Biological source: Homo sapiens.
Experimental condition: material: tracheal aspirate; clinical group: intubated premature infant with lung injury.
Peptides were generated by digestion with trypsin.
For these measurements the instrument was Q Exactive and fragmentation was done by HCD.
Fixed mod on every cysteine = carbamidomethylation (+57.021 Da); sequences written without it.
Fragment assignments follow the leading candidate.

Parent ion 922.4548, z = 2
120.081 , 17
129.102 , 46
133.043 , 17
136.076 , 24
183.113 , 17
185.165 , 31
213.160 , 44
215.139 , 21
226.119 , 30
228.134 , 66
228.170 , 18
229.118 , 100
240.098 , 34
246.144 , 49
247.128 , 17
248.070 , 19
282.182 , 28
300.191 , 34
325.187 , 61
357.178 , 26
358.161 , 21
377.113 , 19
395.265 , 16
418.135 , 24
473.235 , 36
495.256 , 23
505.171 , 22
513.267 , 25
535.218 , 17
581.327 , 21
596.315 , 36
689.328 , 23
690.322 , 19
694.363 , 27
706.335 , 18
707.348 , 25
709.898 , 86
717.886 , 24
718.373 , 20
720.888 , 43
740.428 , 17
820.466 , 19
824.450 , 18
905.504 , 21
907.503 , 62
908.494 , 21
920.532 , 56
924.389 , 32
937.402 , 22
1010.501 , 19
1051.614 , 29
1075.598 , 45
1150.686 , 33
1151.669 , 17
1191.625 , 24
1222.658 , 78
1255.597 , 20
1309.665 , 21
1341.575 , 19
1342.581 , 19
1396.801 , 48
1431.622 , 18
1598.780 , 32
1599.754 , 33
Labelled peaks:
229.12	y2-NH3
1222.66	b12
228.13	y2-H2O
907.50	b9
246.14	y2
1075.60	b11
213.16	b2
300.19	b3
1598.78	b15
185.17	a2
282.18	b3-H2O
357.18	y3-H2O
505.17	internal SCEQ
937.40	y8
1309.67	b13
358.16	y3-NH3
820.47	b8
1342.58	y12-H2O
377.11	internal SCE
1431.62	y13
120.08	imm. F
133.04	imm. C(cam)
535.22	y4
395.27	b4-H2O
Top hit: VLSIAQAHSPAFSCEQV
Conf.: 0.99
Modifications: only the fixed ones; Mass error: +0.9 ppm; Organism: Homo sapiens; Order not fixed by the main ion series: V1-L2, A5-H8, P10-A11, C14-E15, Q16-V17